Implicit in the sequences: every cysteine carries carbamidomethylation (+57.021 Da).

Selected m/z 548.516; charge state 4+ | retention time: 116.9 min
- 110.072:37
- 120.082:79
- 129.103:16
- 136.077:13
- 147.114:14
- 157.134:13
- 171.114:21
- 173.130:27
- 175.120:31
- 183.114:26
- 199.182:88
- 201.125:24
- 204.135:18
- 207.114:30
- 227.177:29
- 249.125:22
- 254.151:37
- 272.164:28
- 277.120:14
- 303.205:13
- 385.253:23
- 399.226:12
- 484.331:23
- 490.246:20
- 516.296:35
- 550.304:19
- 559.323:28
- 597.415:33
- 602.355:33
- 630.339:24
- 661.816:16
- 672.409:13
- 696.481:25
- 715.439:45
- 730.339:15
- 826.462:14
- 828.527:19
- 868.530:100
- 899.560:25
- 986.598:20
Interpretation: TPSFEGIHDIDMPVNPPFR plus a sodium ion in place of a proton (+21.982 Da), site not determined, tentative
Observed mass: 2190.035 Da
Peak assignments: 175.120 -> y1; 516.296 -> y4; 630.339 -> y5; 826.462 -> y7; 661.816 -> y11^2+; 171.114 -> a2; 110.072 -> imm. H; 120.082 -> imm. F

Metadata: The sample comes from Candida albicans. Sample details: material: isolated mitochondria; extract: FASP trypsin digest. Peptides were generated by digestion with trypsin. Peptides were fragmented with HCD and the spectra were recorded on LTQ Orbitrap Elite.